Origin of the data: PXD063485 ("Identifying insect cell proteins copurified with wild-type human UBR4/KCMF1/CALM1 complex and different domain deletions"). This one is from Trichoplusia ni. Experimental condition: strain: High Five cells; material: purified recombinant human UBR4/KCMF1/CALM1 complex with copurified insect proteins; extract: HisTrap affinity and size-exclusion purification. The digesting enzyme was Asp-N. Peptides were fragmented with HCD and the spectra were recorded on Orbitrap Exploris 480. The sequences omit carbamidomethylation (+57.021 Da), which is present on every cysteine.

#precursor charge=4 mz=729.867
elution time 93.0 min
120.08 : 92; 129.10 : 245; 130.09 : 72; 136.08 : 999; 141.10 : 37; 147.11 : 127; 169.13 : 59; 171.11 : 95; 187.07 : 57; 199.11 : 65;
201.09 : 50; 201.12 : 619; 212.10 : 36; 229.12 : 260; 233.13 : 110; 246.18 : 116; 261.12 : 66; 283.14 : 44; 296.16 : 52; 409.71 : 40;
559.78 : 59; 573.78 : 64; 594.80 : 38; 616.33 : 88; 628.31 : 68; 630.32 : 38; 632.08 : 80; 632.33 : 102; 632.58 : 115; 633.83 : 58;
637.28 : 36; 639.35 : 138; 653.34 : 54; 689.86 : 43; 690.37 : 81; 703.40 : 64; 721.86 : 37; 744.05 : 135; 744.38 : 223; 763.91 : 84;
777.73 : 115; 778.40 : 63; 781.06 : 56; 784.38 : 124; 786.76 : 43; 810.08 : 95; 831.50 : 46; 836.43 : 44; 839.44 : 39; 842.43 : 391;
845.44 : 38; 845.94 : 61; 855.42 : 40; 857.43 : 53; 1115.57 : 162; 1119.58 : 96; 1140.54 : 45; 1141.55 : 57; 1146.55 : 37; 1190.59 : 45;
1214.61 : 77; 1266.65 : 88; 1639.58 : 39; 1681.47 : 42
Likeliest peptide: DIYPPTPEDKAYFIFCQKENTIVK
Est. probability: 99%
Not ruled out: none in contention
PTMs: only the fixed ones; Molecular formula: C135H202N30O40S; Monoisotopic mass: 2915.4415 Da; Cleavages seen: 14 of 23; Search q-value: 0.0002; Protein: Zinc finger protein 91-like (LOC113507241, A0A7E5X0B4); Organism: Trichoplusia ni; Neutral mass: 2915.439 Da
Marked peaks: 147.11 [y1]; 246.18 [y2]; 703.40 [y6]; 831.50 [y7]; 1119.58 [y9]; 1266.65 [y10]; 633.83 [y10^2+]; 690.37 [y11^2+]; 763.91 [y12^2+]; 845.44 [y13^2+]; 1115.57 [y18^2+]; 744.05 [y18^3+]; 777.73 [y19^3+]; 1214.61 [y20^2+]; 810.08 [y20^3+]; 842.43 [y21^3+]; 632.08 [y21^4+]; 229.12 [b2]; 129.10 [y1-H2O]; 130.09 [y1-NH3]; 836.43 [y13-H2O^2+]; 201.12 [a2]; 171.11 [internal-PT-CO]; 199.11 [internal-PT]; 233.13 [internal-YP-CO]; 261.12 [internal-YP]; 296.16 [internal-PPT]; 637.28 [internal-PPTPED]; 120.08 [immonium F]; 136.08 [immonium Y]; 632.33 [y21^4+ 13C]; 632.58 [y21^4+ 13C2]; 744.38 [y18^3+ 13C]; 845.94 [y13^2+ 13C]